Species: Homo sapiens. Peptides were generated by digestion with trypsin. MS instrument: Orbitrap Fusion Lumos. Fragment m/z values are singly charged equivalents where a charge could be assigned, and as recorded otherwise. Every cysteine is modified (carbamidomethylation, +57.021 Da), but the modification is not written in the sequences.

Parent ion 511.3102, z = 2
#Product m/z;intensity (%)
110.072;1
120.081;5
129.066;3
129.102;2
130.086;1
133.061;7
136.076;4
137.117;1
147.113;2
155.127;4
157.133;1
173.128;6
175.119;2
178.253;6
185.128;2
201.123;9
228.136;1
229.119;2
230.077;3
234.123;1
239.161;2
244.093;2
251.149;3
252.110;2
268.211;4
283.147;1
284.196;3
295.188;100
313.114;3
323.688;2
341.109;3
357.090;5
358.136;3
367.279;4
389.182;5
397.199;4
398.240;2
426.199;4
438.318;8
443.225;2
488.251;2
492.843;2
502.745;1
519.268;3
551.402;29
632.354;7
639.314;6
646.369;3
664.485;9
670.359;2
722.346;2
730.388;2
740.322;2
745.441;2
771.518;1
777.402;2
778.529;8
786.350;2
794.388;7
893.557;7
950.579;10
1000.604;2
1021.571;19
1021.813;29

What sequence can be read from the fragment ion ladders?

From precursor m/z 511.3102 and charge 2+, the neutral mass comes to 1020.606 Da.

The y series is read from the C-terminus and starts from water plus a proton (19.018):
y1 155.127: +136.109 = K(+8.01)
y2 268.211: +113.084 = L/I
y3 367.279: +99.068 = V
y4 438.318: +71.039 = A
y5 551.402: +113.084 = L/I
y6 664.485: +113.083 = L/I
y7 778.529: +114.044 = N
y8 893.557: +115.028 = D
y9 950.579: +57.022 = G
Taking the last y ion from MH+ leaves 71.03 = A

b series (read from the N-terminus; start 1.007, a proton):
b(n) 129.066: +128.059 = a gap that may be Q, or A + G (this step gives no order)
b(n) 244.093: +115.027 = D
b(n) 358.136: +114.043 = N

Spectrum assigned to AGDNILAVLK[Label:13C(6)15N(2)] (calc. 1020.606 Da). Telling L from I takes more than these masses.

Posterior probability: 0.99
Fragment annotation: {"y5": 551.40, "y9": 950.58, "y6": 664.49, "y4": 438.32, "y7": 778.53, "y8": 893.56, "y1": 155.13, "y3": 367.28, "y2": 268.21, "b4": 358.14, "b2": 129.07, "int. LAV": 284.20, "b4-NH3": 341.11, "b3": 244.09, "y1-H2O": 137.12}